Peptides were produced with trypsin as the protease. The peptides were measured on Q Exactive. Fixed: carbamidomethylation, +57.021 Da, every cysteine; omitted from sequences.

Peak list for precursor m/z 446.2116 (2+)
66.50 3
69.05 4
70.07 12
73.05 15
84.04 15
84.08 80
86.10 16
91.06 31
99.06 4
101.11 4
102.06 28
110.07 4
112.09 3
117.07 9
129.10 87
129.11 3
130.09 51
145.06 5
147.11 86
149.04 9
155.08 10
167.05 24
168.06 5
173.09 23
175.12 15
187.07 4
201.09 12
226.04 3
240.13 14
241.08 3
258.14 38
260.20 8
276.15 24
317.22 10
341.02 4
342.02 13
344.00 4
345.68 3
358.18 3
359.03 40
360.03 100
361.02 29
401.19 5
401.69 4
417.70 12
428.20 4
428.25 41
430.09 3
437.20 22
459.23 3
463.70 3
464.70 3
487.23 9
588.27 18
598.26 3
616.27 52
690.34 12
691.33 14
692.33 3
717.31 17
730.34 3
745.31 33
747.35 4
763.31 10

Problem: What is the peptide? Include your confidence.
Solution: GSGREEEK (prob. 99%)

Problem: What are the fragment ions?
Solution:
ion	m/z
y1	147.11
y2	276.15
y5	690.34
y7²⁺	417.70
b2	145.06
b4	358.18
b5	487.23
b6	616.27
b7	745.31
y1-H2O	129.10
y1-NH3	130.09
y2-H2O	258.14
y6-NH3	730.34
b6-H2O	598.26
a2	117.07
a6	588.27
a7	717.31
parent-H2O²⁺	437.20
Imm-E-H2O	84.04
Imm-K-NH3	84.08
Imm-K	101.11
Imm-E	102.06
Imm-R-NH3	112.09

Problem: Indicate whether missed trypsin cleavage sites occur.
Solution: Missed cleavage count: 1; located after R4.

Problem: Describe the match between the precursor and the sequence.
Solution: The error is -0.8 ppm relative to the theoretical m/z of 446.2120.

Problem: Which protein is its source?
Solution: Neurofilament medium polypeptide (NEFM, F6XT64, Macaca mulatta), residues 823 to 830; number of other genes with the same peptide: 1.